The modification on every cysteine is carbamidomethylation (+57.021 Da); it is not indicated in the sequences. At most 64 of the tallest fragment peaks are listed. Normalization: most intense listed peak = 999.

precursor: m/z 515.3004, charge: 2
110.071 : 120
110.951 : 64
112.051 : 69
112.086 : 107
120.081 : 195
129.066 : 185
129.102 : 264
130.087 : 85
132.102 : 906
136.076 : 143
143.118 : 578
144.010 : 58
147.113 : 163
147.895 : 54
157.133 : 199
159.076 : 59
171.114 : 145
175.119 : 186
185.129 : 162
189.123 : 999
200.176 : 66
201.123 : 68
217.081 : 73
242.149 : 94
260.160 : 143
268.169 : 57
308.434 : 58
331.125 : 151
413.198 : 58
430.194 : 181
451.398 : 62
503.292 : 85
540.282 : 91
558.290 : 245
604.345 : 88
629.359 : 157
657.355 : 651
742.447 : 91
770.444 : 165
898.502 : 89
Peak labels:
- internal-AG, 129.066
- y1, 132.102
- internal-IA-CO, 157.133
- y2-H2O, 171.114
- internal-IA, 185.129
- y2, 189.123
- a2, 200.176
- y3-H2O, 242.149
- y3, 260.160
- internal-SDQ, 331.125
- b4-NH3, 413.198
- internal-VSDQ, 430.194
- b5-H2O, 540.282
- b5, 558.290
- a6, 629.359
- b6, 657.355
- a7, 742.447
- b7, 770.444
- b9, 898.502
Assignment: KVSDQVIAGL (0.99)
Modifications: none; Precursor mass error: -0.4 ppm; Cleavages seen: 5 of 9; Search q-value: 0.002; Source protein: Glutamate and aspartate transporter subunit periplasmic-binding component of ABC superfamily (gltI, Q1LRE1); Taxon: Cupriavidus metallidurans

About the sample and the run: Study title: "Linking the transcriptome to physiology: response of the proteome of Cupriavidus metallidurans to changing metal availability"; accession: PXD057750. Organism: Cupriavidus metallidurans CH34. Sample conditions: medium: Tris-buffered mineral salt medium with sodium gluconate. Enzyme: trypsin. Fragment spectra were generated by HCD and measured on Orbitrap Exploris 480.